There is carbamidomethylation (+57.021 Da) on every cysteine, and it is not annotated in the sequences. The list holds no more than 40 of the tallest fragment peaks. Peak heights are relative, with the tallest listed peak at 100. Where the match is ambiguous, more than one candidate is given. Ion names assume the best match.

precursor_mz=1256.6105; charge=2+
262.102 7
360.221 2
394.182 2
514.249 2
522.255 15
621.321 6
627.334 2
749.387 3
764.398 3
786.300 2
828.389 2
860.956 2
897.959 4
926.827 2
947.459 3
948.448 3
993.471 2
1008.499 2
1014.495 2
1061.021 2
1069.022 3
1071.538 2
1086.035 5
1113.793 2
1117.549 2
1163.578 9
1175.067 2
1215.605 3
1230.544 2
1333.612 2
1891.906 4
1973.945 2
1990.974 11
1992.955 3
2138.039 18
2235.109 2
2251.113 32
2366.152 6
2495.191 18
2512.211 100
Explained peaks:
| m/z | ion |
|---|---|
| 262.10 | y2 |
| 522.26 | y4 |
| 621.32 | y5 |
| 749.39 | y7 |
| 1891.91 | b18 |
| 1990.97 | b19 |
| 2138.04 | b20 |
| 2251.11 | b21 |
| 993.47 | y9-NH3 |
| 1333.61 | y12-NH3 |
| 1973.95 | b19-NH3 |
| 1061.02 | b20-NH3++ |
| 1117.55 | b21-NH3++ |
| 2512.21 | precursor |
Candidates, best first: {"NEVIGIHWGGVPNEFNGAVFINE": "60%"}
Neutral mass: 2511.206 Da

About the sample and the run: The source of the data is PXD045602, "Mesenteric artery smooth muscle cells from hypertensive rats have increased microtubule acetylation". Sample species: Rattus norvegicus. Sample details: material: mesenteric artery; extract: anti-acetylated tubulin immunoprecipitation, trypsin and Glu-C digest. Proteins were digested with trypsin. The instrument in this experiment was timsTOF Pro. These are deconvoluted peaks, so an ion of higher charge, the precursor included, can appear at its 1+ m/z.